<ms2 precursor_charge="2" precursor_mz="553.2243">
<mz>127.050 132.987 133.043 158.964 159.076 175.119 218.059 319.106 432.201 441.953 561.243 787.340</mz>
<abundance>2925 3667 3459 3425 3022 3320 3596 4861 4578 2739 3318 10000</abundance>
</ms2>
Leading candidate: C(cam)GTPEEPC(cam)R
Reliability: 99%
Modified residues: carbamidomethylation on C1 and carbamidomethylation on C8
Formula: C42H68N14O17S2
Calculated mass: 1104.4328 Da
Error: +1.1 ppm
Matched intensity: 74%
Cleavages seen: 5 of 8
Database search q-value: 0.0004
From protein: Lymphocyte antigen 6 family member G6C (Ly6g6c, A0ABK0L344)
Location: 92-100
Measured neutral mass: 1104.434 Da
Stretches of unproven order: C1-G2, P4-E5, P7-C8
Interpreted peaks:
787.340: y(6)
319.106: b(3)
432.201: y(3)
218.059: b(2)
133.043: a(1)
175.119: y(1)
561.243: y(4)
159.076: internal GT

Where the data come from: Source species: Rattus norvegicus. Sample details: method: nanoLC-MS/MS, data-dependent acquisition, label-free. The proteins were cleaved with trypsin.